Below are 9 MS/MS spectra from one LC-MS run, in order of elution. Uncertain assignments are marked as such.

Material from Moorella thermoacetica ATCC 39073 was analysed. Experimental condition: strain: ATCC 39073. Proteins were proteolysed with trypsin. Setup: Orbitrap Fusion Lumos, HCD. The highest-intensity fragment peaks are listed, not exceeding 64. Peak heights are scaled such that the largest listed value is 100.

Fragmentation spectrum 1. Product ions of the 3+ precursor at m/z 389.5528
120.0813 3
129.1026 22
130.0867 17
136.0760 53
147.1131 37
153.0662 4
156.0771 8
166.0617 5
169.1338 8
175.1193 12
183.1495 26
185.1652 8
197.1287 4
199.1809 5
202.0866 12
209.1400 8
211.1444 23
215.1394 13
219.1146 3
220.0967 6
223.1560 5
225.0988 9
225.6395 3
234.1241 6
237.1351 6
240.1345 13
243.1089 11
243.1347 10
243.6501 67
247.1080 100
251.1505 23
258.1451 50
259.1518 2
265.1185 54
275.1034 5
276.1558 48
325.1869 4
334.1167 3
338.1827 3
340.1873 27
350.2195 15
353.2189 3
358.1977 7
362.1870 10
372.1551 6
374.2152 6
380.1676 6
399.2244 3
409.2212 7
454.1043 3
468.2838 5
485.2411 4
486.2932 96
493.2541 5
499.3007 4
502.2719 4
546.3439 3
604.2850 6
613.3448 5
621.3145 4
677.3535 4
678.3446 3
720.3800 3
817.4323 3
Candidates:
* LHVPVQLHSH 90%
Calculated monoisotopic mass: 1165.6356 Da | Backbone bonds with an ion: 8 of 9 | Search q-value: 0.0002 | Neutral mass: 1165.637 Da | Stretches of unproven order: L1-H2
Identified fragments: 251.1505 = b2, 350.2195 = b3, 243.1089 = y2, 225.0988 = y2-18, 156.0771 = y1, 409.2212 = y7^2+, 604.2850 = y5-17, 380.1676 = y3, 223.1560 = a2, 493.2541 = y4, 621.3145 = y5, 720.3800 = y6, 817.4323 = y7, 546.3439 = b5

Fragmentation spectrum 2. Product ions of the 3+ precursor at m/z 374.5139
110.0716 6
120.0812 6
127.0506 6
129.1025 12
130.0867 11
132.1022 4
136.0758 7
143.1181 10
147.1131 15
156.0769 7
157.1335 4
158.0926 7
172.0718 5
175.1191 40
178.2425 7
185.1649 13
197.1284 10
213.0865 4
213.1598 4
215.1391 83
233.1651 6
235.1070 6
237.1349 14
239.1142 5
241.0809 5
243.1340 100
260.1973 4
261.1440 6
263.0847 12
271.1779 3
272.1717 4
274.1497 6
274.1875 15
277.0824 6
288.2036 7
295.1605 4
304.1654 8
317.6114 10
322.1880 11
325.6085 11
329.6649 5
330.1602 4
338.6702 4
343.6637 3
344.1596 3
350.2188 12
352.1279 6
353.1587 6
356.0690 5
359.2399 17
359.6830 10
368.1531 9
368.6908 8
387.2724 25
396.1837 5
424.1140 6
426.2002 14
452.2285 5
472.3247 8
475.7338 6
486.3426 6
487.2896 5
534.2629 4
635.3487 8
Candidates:
* GNVDEPLAIR + a calcium ion in place of two protons (+37.947 Da) (site open) 90%
Neutral mass: 1120.520 Da
Identified fragments: 175.1191 = y1, 359.2399 = y3, 426.2002 = y7^2+, 359.6830 = y6-18^2+, 368.1531 = b4-18, 368.6908 = y6^2+, 472.3247 = y4, 158.0926 = y1-17, 288.2036 = y2, 475.7338 = y8^2+, 172.0718 = b2, 271.1779 = y2-17

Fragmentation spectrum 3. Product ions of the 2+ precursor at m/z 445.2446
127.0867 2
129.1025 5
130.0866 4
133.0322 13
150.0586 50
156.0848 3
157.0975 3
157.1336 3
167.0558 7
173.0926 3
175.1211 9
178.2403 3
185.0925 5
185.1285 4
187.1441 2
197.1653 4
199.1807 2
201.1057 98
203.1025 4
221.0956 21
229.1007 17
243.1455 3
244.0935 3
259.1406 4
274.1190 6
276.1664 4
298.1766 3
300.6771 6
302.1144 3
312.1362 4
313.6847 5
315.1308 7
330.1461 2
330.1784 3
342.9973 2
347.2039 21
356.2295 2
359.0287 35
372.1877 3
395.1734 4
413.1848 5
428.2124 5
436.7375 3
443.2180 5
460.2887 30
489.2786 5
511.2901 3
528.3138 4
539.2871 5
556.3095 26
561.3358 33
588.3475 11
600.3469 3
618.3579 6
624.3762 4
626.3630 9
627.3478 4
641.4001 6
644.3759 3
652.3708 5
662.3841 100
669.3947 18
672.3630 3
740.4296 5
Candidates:
* KNEALLAM 99%
Calculated monoisotopic mass: 888.4739 Da | Backbone bonds with an ion: 5 of 7 | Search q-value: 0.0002 | Neutral mass: 888.475 Da | Stretches of unproven order: K1-N2, A4-L5
Identified fragments: 150.0586 = y1, 556.3095 = b5, 221.0956 = y2, 669.3947 = b6, 315.1308 = internal NEA, 641.4001 = a6, 428.2124 = internal NEAL, 740.4296 = b7, 539.2871 = b5-17, 652.3708 = b6-17, 528.3138 = a5, 243.1455 = b2, 372.1877 = b3

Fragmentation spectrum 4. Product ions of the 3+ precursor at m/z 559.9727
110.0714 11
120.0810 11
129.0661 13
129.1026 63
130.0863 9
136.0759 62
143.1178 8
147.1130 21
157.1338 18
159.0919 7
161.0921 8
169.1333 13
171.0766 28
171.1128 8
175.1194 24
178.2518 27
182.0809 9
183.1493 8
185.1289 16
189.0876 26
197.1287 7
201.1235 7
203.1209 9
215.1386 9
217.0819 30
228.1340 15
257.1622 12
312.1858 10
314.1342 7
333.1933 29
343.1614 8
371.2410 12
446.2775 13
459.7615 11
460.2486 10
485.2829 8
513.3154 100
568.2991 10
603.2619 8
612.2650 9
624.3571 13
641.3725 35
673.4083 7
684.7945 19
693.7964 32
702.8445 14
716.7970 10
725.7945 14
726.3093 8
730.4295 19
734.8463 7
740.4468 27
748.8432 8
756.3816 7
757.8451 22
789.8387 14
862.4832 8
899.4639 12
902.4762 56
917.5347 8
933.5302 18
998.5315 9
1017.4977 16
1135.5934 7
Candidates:
* TSTAVLNSYVQPVAAR via the M+1 peak 90%
Calculated monoisotopic mass: 1675.8893 Da | Backbone bonds with an ion: 5 of 15 | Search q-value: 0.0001 | Neutral mass: 1676.896 Da (M+1 peak) | Stretches of unproven order: T1-S2, T3-Y9, P12-A15
Identified fragments: 513.3154 = y5, 136.0759 = imm. Y, 641.3725 = y6, 171.0766 = b2-18, 740.4468 = y7, 189.0876 = b2, 175.1194 = y1, 624.3571 = y6-17, 257.1622 = y5^2+, 161.0921 = a2, 343.1614 = b4-18, 756.3816 = b8-18

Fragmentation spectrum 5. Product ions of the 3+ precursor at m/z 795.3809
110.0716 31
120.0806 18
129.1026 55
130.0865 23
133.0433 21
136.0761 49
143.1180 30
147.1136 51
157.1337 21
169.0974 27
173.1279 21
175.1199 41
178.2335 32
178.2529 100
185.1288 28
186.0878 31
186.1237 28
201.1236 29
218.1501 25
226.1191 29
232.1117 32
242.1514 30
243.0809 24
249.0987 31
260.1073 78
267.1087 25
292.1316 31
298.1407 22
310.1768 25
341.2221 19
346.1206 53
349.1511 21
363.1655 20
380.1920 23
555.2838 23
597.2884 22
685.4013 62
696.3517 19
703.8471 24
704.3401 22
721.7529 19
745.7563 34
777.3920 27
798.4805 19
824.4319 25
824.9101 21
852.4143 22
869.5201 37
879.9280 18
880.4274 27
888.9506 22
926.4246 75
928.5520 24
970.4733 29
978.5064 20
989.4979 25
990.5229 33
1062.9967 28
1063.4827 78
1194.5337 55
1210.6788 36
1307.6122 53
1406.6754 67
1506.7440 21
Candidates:
* VC[Carbamidomethyl]GQYQAAVVLMHNQEGTSYK via the M+1 peak 80%
* VC[Carbamidomethyl]GQYQ[Deamidated]AAVVLMHNQEGTSYK 10%
A deamidated peptide is hard to tell from a heavier isotope of the unmodified one.
Neutral mass: 2383.121 Da (M+1 peak)
Identified fragments under the best match: 1063.4827 = y9, 260.1073 = b2, 926.4246 = y8, 1406.6754 = y12, 129.1026 = y1-18, 1194.5337 = y10, 1307.6122 = y11, 346.1206 = internal C[Carbamidomethyl]GQ, 147.1136 = y1, 136.0761 = imm. Y, 232.1117 = a2, 110.0716 = imm. H, 242.1514 = internal AAV, 880.4274 = y16-17^2+ iso1, 310.1768 = y2, 703.8471 = y12^2+, 555.2838 = y5, 130.0865 = y1-17, 349.1511 = internal GQY, 133.0433 = imm. C(cam), 363.1655 = internal YQA, 341.2221 = internal AAVV, 879.9280 = y16-17^2+

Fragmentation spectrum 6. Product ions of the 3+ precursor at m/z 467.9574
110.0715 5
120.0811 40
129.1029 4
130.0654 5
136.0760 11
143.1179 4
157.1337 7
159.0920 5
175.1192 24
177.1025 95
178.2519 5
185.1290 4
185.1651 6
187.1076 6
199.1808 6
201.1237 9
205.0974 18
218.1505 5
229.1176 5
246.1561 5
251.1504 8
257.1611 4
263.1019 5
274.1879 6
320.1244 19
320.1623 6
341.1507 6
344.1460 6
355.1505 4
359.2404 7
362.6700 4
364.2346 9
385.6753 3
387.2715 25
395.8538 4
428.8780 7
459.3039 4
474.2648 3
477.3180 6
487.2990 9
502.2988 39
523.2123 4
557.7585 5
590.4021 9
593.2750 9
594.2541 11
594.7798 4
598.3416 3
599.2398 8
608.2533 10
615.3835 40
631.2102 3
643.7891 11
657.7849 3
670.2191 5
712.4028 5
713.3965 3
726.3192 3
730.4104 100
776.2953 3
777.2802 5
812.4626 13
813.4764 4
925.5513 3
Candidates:
* LLLHLPVEQLAR 90%
Calculated monoisotopic mass: 1400.8504 Da | Backbone bonds with an ion: 6 of 11 | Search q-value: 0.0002 | Neutral mass: 1400.850 Da | Stretches of unproven order: L1-H4, P6-E8
Identified fragments: 175.1192 = y1, 812.4626 = y7, 487.2990 = y4, 590.4021 = b5, 359.2404 = y3, 199.1808 = a2, 477.3180 = b4, 246.1561 = y2, 110.0715 = imm. H, 459.3039 = b4-18, 925.5513 = y8

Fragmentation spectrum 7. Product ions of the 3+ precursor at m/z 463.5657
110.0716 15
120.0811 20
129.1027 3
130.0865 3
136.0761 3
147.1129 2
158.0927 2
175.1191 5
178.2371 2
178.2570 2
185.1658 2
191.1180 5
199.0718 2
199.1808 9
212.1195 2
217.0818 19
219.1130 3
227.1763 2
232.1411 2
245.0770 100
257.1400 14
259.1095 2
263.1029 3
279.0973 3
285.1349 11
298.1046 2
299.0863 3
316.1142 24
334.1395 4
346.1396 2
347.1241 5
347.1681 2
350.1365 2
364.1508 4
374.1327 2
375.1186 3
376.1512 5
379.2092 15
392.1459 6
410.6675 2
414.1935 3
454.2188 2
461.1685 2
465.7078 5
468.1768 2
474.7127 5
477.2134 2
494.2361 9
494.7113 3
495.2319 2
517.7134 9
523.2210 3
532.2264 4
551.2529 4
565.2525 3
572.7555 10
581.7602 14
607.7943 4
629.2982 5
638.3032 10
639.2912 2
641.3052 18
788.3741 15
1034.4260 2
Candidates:
* LIVDLMYEGGIK and a calcium ion in place of two protons (+37.947 Da), position not fixed by the fragments 40%
Neutral mass: 1387.675 Da
Identified fragments: 581.7602 = y10^2+, 572.7555 = y10-18^2+, 638.3032 = y11^2+, 199.1808 = a2, 629.2982 = y11-18^2+, 474.7127 = y8^2+, 465.7078 = y8-18^2+, 532.2264 = y9^2+, 136.0761 = imm. Y, 129.1027 = y1-18, 523.2210 = y5-18, 130.0865 = y1-17, 227.1763 = b2, 147.1129 = y1

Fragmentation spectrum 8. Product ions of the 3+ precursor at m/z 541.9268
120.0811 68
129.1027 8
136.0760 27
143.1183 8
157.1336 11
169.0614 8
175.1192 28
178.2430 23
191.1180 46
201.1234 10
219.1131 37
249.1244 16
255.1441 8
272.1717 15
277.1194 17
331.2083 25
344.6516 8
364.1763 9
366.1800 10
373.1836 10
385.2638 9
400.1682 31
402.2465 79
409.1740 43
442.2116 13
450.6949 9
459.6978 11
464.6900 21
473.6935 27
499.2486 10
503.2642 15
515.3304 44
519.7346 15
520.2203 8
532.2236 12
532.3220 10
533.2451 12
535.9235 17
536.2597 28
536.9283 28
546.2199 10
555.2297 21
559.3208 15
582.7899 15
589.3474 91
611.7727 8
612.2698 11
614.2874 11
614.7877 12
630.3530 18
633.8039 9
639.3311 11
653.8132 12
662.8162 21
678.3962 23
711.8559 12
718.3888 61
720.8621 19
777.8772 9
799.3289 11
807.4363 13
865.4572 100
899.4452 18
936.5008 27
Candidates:
* EGLPPGIDEYLAGVR, carrying a calcium ion in place of two protons (+37.947 Da) at an undetermined site 90%
Neutral mass: 1622.759 Da
Identified fragments: 402.2465 = y4, 515.3304 = y5, 536.2597 = precursor-18^3+ iso1, 175.1192 = y1, 136.0760 = imm. Y, 331.2083 = y3, 678.3962 = y6, 662.8162 = y12^2+, 535.9235 = precursor-18^3+, 442.2116 = y12^3+, 807.4363 = y7, 614.7877 = y11^2+ iso1, 653.8132 = y12-18^2+, 799.3289 = b8-18, 614.2874 = y11^2+, 169.0614 = b2-18

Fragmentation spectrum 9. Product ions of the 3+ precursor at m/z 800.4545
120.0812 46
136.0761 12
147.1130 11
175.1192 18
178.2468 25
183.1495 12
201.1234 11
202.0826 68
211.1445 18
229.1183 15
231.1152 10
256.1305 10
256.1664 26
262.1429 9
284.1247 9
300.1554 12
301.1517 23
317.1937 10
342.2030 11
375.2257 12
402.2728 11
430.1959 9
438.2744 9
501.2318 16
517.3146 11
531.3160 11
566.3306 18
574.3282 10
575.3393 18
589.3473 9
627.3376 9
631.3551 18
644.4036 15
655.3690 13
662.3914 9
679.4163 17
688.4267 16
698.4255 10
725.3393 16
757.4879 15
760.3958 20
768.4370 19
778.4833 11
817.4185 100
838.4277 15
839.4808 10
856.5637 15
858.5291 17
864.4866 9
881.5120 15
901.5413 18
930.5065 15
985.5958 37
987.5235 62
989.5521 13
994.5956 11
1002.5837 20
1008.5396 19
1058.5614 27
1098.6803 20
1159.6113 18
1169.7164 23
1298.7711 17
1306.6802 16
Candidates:
* AALLNGLDILVFTAGLGENSIAAR 90%
Calculated monoisotopic mass: 2398.3220 Da | Backbone bonds with an ion: 14 of 23 | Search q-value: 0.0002 | Source protein: Acetate kinase (ackA, Q2RJY3) | Neutral mass: 2398.342 Da | Stretches of unproven order: A1-L3, L4-I9, S20-I21
Identified fragments: 817.4185 = y8, 987.5235 = y10, 120.0812 = imm. F, 1058.5614 = y11, 256.1664 = b3, 760.3958 = y7, 1159.6113 = y12, 175.1192 = y1, 631.3551 = y6, 1306.6802 = y13, 930.5065 = y9, 881.5120 = b9, 300.1554 = internal LGE, 994.5956 = b10, 342.2030 = internal LDI, 517.3146 = y5, 317.1937 = y3, 864.4866 = b9-17